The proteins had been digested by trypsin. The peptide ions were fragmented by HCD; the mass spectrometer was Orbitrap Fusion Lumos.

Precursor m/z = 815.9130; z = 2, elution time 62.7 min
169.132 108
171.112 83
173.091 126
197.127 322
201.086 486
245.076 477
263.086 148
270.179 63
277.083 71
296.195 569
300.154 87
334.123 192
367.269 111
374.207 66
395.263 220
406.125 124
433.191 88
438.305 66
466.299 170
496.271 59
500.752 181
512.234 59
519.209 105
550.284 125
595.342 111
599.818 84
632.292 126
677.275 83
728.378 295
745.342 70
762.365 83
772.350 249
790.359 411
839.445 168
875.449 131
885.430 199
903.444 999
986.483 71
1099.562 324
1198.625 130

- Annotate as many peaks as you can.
  263.086  y2 +ED
334.123  y3 +A
433.191  y4 +V
728.378  y7 +PVV
374.207  b3 +LLM[Oxidation]
632.292  b5 +EE
790.359  b7 +TG
903.444  b8 +I
1099.562  b10 +PV
1198.625  b11 +V
245.076  y2-H2O
772.350  b7-H2O
839.445  b8-CH4SO
885.430  b8-H2O
762.365  a7
875.449  a8
169.132  int. PV-CO
171.112  int. GI
173.091  int. AE-CO
197.127  int. PV
201.086  int. AE
270.179  int. VVA
277.083  int. M[Oxidation]E
296.195  int. PVV
300.154  int. VAE
395.263  int. PVVV
406.125  int. M[Oxidation]EE
466.299  int. PVVVA
519.209  int. LM[Oxidation]EE
595.342  int. PVVVAE

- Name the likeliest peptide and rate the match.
  LLM[Oxidation]EETGIPVVVAED (0.99)

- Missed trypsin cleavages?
  Zero missed sites.